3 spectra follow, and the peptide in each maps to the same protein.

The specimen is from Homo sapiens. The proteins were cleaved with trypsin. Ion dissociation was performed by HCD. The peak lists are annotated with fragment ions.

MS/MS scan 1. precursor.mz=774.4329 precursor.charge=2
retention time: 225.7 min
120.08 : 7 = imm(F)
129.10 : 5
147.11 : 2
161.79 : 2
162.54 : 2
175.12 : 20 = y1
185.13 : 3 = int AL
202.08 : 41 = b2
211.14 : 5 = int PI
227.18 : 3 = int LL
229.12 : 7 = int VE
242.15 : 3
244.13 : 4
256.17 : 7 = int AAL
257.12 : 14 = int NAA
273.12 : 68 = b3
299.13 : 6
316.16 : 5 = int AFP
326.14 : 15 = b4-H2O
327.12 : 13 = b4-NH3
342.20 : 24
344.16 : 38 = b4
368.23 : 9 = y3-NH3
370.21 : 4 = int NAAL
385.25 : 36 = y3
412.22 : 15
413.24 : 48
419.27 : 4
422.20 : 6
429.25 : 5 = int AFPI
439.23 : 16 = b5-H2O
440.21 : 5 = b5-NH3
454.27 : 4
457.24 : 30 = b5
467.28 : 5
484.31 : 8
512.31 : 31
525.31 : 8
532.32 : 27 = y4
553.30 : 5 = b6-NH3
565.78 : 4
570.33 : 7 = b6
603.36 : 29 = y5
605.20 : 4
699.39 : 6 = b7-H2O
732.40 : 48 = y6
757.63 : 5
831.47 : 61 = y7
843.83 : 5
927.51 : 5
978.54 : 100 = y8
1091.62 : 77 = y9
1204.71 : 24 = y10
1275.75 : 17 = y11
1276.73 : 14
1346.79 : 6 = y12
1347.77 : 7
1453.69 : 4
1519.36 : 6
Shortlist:
1) SNAALLFVEAFPIR (confidence 99%)

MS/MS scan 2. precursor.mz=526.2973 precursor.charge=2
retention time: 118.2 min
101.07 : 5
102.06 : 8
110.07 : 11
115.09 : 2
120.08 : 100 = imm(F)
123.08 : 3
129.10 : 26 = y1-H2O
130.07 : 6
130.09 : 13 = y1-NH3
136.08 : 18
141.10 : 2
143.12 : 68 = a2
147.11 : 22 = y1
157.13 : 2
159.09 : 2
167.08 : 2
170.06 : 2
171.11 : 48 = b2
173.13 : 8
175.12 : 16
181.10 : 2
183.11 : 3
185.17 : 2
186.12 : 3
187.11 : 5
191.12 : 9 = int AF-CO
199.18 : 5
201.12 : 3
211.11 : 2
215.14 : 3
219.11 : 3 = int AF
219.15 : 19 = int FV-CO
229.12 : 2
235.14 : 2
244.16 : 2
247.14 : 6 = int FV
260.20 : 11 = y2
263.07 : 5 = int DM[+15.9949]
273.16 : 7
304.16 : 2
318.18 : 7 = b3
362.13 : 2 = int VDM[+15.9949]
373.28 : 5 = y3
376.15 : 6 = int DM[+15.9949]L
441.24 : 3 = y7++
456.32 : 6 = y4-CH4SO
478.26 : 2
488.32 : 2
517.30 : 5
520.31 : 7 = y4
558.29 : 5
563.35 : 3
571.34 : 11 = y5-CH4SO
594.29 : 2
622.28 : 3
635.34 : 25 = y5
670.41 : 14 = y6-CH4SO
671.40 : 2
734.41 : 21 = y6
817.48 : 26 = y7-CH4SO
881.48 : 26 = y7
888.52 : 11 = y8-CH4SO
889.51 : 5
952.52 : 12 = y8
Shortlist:
1) VAFVDM[+15.9949]LLK (confidence 99%)

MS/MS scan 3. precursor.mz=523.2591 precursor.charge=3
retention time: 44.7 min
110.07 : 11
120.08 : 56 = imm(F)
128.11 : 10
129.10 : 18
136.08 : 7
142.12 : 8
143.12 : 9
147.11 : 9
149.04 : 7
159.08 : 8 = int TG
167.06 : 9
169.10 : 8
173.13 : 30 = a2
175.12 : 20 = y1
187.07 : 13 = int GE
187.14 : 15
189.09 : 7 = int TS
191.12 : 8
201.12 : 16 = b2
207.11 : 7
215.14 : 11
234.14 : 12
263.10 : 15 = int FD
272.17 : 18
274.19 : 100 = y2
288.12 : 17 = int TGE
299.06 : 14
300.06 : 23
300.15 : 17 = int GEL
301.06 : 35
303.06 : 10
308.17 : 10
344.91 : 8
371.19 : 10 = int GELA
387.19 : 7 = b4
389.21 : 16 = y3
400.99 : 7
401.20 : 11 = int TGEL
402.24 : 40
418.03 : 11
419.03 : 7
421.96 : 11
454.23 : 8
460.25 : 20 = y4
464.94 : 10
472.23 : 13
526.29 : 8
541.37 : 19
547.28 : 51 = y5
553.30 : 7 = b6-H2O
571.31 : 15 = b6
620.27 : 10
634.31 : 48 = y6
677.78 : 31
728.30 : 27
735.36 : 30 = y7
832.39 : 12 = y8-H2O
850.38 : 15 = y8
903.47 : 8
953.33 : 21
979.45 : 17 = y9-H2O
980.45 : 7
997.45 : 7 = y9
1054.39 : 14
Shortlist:
1) VTGELAFDTSSADVR (confidence 99%)

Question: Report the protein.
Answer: Condensin-2 complex subunit G2 (NCAPG2, Q86XI2).

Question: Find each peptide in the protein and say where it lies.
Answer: SNAALLFVEAFPIR (348-361), VTGELAFDTSSADVR (423-437), VAFVDMLLK (477-485).

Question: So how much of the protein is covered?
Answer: Covered: 38 of 1143 residues = 3%.